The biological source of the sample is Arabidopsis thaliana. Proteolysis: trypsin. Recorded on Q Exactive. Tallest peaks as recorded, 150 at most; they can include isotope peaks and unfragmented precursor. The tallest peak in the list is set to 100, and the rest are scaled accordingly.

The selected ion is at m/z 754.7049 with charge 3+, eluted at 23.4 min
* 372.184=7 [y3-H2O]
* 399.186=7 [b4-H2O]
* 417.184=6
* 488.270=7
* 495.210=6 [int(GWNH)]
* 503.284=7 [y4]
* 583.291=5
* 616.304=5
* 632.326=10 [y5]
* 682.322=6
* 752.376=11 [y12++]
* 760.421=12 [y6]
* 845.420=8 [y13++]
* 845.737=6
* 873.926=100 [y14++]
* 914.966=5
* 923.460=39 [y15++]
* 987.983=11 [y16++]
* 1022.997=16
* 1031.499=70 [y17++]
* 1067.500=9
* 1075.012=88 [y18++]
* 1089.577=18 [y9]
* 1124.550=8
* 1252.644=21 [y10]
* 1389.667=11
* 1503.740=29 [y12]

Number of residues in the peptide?
19 residues.

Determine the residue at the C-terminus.
K, that is, lysine.

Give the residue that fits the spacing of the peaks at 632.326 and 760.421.
Gap 128.095: lysine (K), residue mass 128.095.

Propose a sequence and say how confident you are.
LSSEVGWNHYDTIKELENK
Confidence: firm
Runners-up: nothing close

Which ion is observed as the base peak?
m/z 873.926 is identified as y14++, representing the last 14 residues (GWNHYDTIKELENK), charge 2+.

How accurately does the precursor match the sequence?
Theoretical m/z 754.7061; mass error -1.6 ppm.